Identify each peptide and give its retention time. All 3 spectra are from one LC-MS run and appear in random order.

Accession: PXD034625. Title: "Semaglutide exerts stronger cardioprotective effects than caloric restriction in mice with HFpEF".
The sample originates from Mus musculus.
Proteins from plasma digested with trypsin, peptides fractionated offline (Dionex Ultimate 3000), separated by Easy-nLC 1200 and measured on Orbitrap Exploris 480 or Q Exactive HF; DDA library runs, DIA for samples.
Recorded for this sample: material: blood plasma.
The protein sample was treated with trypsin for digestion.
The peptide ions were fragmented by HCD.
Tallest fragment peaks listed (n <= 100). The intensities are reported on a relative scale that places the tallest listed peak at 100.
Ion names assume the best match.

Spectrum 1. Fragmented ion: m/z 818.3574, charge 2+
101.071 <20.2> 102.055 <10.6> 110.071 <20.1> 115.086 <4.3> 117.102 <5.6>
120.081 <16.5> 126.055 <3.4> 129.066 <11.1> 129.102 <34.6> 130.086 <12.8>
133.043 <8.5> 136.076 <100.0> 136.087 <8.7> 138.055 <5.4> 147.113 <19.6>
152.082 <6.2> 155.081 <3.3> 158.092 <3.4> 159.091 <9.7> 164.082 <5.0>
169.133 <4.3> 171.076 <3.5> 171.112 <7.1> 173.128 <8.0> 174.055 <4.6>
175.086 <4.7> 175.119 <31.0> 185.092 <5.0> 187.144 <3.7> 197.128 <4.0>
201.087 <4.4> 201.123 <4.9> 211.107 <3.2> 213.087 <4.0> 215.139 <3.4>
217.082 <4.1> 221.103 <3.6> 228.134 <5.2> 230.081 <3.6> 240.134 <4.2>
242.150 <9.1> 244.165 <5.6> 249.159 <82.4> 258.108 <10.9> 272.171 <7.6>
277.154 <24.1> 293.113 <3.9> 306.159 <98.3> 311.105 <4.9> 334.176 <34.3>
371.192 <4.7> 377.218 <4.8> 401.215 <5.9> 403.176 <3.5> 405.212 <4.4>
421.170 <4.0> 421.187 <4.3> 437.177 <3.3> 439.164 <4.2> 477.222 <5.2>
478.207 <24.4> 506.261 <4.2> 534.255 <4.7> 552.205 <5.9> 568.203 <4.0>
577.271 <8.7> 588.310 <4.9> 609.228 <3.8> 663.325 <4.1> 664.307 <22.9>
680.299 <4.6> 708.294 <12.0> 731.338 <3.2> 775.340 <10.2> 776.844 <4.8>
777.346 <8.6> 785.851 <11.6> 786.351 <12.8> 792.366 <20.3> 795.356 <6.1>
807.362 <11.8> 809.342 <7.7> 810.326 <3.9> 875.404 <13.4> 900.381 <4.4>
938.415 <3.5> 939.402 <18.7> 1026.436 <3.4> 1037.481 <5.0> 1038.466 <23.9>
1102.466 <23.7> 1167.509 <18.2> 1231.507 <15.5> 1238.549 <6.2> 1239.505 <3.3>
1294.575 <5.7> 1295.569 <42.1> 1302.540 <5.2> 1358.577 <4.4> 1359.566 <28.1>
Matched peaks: y1+ +R 175.119; y2+ +M 306.159; y3+ +N(deam) 421.187; y4+ +G 478.207; y5+ +V 577.271; y6+ +S 664.307; y7+ +Q 792.366; y8+ +M(ox) 939.402; y9+ +Y 1102.466; y10+ +E 1231.507; y11+ +A 1302.540; y12+ +G 1359.566; b2+ +YL 277.154; b3+ +G 334.176; b4+ +A 405.212; b5+ +E 534.255; y1-NH3+ 158.092; y3-H2O+ 403.176; y7-NH3+ 775.340; y8-CH4SO+ 875.404; y9-CH4SO+ 1038.466; y10-CH4SO+ 1167.509; y11-CH4SO+ 1238.549; y12-CH4SO+ 1295.569; a2+ 249.159; a4+ 377.218; a5+ 506.261; internal GA 129.066; internal LG 171.112; internal AE 201.087; internal LGA 242.150; internal GAE 258.108; internal EY 293.113; internal YM(ox) 311.105; internal LGAE 371.192; internal GAEY 421.170; internal YM(ox)Q 439.164; internal EYM(ox)Q 568.203; immonium Q 101.071; immonium E 102.055; immonium Y 136.076
Candidate peptides: {"YLGAEYM(ox)QSVGN(deam)MR": 0.99}
tR = 33.7 min

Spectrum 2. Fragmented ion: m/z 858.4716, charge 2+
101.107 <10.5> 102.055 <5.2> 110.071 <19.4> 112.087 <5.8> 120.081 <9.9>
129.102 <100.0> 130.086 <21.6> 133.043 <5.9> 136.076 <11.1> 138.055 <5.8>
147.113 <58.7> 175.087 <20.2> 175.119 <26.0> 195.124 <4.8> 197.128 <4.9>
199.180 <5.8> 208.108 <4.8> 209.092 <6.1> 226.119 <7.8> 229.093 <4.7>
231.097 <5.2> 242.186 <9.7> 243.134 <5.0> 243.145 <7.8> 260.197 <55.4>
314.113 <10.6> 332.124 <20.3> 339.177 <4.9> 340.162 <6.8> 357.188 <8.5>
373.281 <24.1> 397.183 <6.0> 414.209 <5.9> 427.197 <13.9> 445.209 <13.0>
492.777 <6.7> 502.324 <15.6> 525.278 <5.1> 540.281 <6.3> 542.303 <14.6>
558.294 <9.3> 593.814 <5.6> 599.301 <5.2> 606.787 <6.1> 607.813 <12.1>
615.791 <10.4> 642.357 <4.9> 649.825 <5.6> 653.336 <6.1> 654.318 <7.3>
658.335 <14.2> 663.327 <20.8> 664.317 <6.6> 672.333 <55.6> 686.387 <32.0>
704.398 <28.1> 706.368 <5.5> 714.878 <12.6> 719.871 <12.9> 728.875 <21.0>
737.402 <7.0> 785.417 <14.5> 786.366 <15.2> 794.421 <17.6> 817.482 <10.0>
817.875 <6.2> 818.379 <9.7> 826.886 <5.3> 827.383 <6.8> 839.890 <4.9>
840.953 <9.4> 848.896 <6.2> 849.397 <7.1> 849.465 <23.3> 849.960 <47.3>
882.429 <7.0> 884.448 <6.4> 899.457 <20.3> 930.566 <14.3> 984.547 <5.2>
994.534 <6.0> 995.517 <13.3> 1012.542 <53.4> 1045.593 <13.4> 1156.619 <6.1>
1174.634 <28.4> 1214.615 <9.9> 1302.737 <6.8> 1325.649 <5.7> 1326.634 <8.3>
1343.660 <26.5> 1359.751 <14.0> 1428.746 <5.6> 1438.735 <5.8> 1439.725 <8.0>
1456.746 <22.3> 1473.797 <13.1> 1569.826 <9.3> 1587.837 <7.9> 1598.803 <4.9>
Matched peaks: y1+ +K 147.113; y2+ +L 260.197; y3+ +I 373.281; y4+ +E 502.324; y5+ +W(ox) 704.398; y6+ +I 817.482; y7+ +L 930.566; y8+ +D 1045.593; y9+ +E 1174.634; y10+ +K 1302.737; y11+ +G 1359.751; y12+ +N 1473.797; y12++ 737.402; y13+ +N 1587.837; y13++ 794.421; b2+ +KN 243.145; b3+ +N 357.188; b4+ +G 414.209; b5+ +K 542.303; b8+ +EDL 899.457; b9+ +I 1012.542; b10+ +W(ox) 1214.615; b10++ 607.813; b11+ +E 1343.660; b11++ 672.333; b12+ +I 1456.746; b12++ 728.875; b13+ +L 1569.826; b13++ 785.417; y1-H2O+ 129.102; y1-NH3+ 130.086; y2-H2O+ 242.186; y5-H2O+ 686.387; y9-H2O+ 1156.619; b2-NH3+ 226.119; b3-H2O+ 339.177; b3-NH3+ 340.162; b4-NH3+ 397.183; b5-NH3+ 525.278; b6-H2O+ 653.336; b6-NH3+ 654.318; b8-NH3+ 882.429; b9-H2O+ 994.534; b9-NH3+ 995.517; b10-NH3++ 599.301; b11-H2O+ 1325.649; b11-NH3+ 1326.634; b11-H2O++ 663.327; b12-H2O+ 1438.735; b12-NH3+ 1439.725; b12-H2O++ 719.871; a1+ 101.107; a9+ 984.547; a12+ 1428.746; prec-H2O++ 849.465; prec-NH3++ 849.960; internal NN 229.093; internal EI 243.134; internal W(ox)E-H2O 314.113; internal W(ox)E 332.124; internal IW(ox)E-H2O 427.197; internal IW(ox)E 445.209; internal LIW(ox)E 558.294; immonium E 102.055
Candidate peptides: {"KNNGKEDLIW(ox)EILK": 0.90}
tR = 30.0 min

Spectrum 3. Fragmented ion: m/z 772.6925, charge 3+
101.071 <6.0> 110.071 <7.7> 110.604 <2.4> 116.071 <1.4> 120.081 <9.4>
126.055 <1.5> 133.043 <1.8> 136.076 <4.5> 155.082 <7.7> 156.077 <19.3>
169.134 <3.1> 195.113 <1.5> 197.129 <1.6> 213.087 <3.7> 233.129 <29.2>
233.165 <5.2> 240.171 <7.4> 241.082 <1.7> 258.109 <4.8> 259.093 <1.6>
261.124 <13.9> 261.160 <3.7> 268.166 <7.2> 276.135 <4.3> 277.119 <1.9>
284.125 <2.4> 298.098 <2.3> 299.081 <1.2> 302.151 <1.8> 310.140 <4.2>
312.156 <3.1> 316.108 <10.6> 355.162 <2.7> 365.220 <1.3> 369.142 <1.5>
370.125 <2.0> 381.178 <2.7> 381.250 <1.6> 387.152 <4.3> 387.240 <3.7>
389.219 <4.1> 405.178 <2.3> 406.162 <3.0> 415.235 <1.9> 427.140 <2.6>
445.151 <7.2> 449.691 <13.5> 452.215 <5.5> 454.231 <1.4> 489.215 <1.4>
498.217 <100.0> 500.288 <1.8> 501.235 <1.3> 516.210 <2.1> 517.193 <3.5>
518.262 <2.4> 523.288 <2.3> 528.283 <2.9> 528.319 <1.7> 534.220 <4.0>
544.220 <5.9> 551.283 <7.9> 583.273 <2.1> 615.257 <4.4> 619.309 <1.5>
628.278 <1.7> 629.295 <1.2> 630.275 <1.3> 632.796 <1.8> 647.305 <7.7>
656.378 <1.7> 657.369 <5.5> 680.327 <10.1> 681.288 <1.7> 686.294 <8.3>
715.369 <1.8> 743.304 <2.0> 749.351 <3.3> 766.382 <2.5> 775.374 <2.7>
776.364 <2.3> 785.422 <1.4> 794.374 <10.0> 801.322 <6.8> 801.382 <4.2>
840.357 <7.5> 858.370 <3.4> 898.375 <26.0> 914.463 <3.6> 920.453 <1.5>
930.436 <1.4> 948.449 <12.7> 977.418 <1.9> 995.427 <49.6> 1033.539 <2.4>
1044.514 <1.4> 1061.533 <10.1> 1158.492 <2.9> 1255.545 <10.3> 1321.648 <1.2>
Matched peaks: y1+ +H 156.077; y2+ +C(cam) 316.108; y3+ +E 445.151; y4+ +V 544.220; y5+ +A 615.257; y6+ +A 686.294; y7+ +D 801.322; y8+ +P 898.375; y8++ 449.691; y9+ +P 995.427; y9++ 498.217; y10+ +Y 1158.492; y11+ +P 1255.545; y11++ 628.278; b2+ +LF 261.160; b3+ +Q 389.219; b4+ +E 518.262; b5+ +E 647.305; b6+ +F 794.374; b8+ +PG 948.449; b9+ +I 1061.533; b11+ +PY 1321.648; y2-H2O+ 298.098; y3-H2O+ 427.140; y9-H2O+ 977.418; y9-H2O++ 489.215; b4-NH3+ 501.235; b5-H2O+ 629.295; b5-NH3+ 630.275; b6-H2O+ 776.364; b8-H2O+ 930.436; b9-NH3+ 1044.514; a2+ 233.165; a5+ 619.309; a6+ 766.382; a8+ 920.453; a9+ 1033.539; internal PG 155.082; internal PP 195.113; internal PD 213.087; internal PY-CO 233.129; internal EE-H2O 241.082; internal QE 258.109; internal EE 259.093; internal PY 261.124; internal PGI 268.166; internal FQ 276.135; internal EF 277.119; internal PDA 284.125; internal FPG 302.151; internal PPD 310.140; internal PDAA 355.162; internal PGIP 365.220; internal QEE-H2O 369.142; internal PPDA 381.178; internal QEE 387.152; internal FQE 405.178; internal EEF 406.162; internal FPGI 415.235; internal PPDAA 452.215; internal PDAAV 454.231; internal PGIPY 528.283; internal FQEE 534.220; internal PPDAAV 551.283; internal PDAAVE 583.273; immonium Q 101.071; immonium H 110.071; immonium F 120.081; immonium C(cam) 133.043; immonium Y 136.076
Candidate peptides: {"LFQEEFPGIPYPPDAAVEC(cam)H": 0.99}
tR = 58.3 min